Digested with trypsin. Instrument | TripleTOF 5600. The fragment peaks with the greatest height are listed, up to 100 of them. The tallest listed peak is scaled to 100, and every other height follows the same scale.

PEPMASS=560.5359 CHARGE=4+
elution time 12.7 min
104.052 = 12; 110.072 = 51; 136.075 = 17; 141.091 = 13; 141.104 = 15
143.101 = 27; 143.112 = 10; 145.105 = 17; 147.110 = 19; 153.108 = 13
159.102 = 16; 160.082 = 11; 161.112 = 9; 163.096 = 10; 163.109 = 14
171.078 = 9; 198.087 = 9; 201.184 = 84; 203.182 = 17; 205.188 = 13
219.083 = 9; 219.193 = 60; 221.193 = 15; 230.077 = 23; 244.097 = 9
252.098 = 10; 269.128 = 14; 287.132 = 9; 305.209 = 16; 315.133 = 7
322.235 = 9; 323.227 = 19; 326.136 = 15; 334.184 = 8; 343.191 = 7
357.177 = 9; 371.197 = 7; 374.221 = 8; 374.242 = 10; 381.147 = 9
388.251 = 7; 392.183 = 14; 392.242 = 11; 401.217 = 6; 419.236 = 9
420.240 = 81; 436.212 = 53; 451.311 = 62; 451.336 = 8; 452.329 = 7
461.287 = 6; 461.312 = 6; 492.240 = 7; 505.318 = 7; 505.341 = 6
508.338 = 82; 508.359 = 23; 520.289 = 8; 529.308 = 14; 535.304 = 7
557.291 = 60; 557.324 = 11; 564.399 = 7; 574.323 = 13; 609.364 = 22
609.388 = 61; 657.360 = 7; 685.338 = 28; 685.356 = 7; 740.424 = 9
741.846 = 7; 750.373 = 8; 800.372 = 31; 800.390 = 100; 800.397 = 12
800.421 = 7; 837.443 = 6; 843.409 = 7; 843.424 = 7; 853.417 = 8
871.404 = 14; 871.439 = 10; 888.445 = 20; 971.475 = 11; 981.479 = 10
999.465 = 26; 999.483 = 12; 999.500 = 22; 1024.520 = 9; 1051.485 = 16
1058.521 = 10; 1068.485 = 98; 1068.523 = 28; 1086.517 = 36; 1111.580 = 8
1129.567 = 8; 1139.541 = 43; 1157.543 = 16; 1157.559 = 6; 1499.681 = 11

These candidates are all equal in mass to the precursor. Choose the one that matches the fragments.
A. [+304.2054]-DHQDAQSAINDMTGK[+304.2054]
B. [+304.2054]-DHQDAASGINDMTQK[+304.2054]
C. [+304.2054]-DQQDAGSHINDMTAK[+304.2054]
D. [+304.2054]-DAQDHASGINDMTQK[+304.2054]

Answer: A
Matched b and y ion counts: 13 for A, 7 for B, 2 for C and 4 for D.

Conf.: 99%
Peak labels: 451.311 = y1 +K[+304.2054], 508.338 = y2 +G, 609.388 = y3 +T, 740.424 = y4 +M, 420.240 = b1 +[+304.2054]-D, 557.291 = b2 +H, 685.356 = b3 +Q, 800.390 = b4 +D, 436.212 = b5^2 +A, 999.483 = b6 +Q, 1086.517 = b7 +S, 1157.543 = b8 +A, 1499.681 = b11 +IND, 837.443 = y5-H2O, 392.183 = b4-NH3^2, 853.417 = b5-H2O, 981.479 = b6-H2O, 1068.485 = b7-H2O, 1139.541 = b8-H2O, 741.846 = b11-NH3^2, 392.242 = a1, 529.308 = a2, 657.360 = a3, 1058.521 = a7, 230.077 = int. ND, 287.132 = int. AQS, 104.052 = immonium M, 110.072 = immonium H, 305.209 = tag ion